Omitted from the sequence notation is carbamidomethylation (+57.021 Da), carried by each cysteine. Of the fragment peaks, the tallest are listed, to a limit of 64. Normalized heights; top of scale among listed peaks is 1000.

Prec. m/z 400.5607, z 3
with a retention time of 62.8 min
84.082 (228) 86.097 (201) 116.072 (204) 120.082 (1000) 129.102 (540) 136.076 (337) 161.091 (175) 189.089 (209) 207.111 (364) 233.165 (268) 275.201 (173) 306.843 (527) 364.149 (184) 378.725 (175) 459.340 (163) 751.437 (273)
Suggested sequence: TSFLYEALKK (60%)
Measured neutral mass: 1198.660 Da
Fragment matches: immonium K-17 (84.082), immonium L/I (86.097), immonium F (120.082), y1-18 (129.102), immonium Y (136.076), a2 (161.091), b2 (189.089), YEA internal (364.149), y6 (751.437)

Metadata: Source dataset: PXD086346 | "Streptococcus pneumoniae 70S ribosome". The sample was sourced from Streptococcus pneumoniae TIGR4. The study checks for ribosomal protein bL27 and its N-terminal processing in purified 70S ribosomes of Streptococcus pneumoniae. Ribosomes from wild-type TIGR4 are compared with those from a TIGR4 mutant lacking the Prp protease, one run each. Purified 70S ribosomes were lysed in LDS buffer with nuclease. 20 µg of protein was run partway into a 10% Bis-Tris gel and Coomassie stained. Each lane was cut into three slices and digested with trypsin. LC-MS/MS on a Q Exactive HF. Experimental condition: strain: TIGR4; material: purified 70S ribosome; genotype: wild type; extract: in-gel trypsin digest, three gel slices. Protease: trypsin. Spectra were acquired on Q Exactive HF.